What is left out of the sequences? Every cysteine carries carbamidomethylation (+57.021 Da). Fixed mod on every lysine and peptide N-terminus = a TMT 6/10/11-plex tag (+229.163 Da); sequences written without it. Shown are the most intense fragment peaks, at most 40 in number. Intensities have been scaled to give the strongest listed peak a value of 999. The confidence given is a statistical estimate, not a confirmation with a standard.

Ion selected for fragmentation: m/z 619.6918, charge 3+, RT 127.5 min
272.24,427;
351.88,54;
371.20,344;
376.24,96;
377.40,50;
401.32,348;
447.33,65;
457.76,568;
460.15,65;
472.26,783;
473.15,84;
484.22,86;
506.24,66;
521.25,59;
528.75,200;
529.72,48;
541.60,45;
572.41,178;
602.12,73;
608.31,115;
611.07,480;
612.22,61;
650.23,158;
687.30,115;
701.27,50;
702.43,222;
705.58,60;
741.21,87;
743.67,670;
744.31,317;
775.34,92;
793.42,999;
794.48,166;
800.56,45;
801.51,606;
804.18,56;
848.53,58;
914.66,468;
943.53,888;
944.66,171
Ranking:
  MGAVGGVLPAYQLVPR (confidence 0.99)
Modifications: only the fixed ones; Calculated mass: 1856.0545 Da; Precursor mass error: -0.5 ppm; Matched intensity: 67%; Backbone bonds with an ion: 8 of 15; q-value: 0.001; Protein: Uncharacterized protein (PAPYR_7294, A0ABQ8UDC2); Protein's organism: Paratrimastix pyriformis
Marked peaks: y2 272.24 | y3 371.20 | b8²⁺ 457.76 | y8²⁺ 472.26 | y4 484.22 | b9²⁺ 506.24 | y9²⁺ 528.75 | b12²⁺ 687.30 | b6 702.43 | b13²⁺ 744.31 | y6 775.34 | b14²⁺ 793.42 | b7 801.51 | b8 914.66 | y8 943.53 | y8+i 944.66

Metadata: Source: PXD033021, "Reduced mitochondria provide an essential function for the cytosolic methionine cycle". The analysed material came from Paratrimastix pyriformis. Digestion protease: trypsin. Spectra from Orbitrap Fusion, fragmentation method CID. MS2 resolution: low (0.5 m/z tolerance).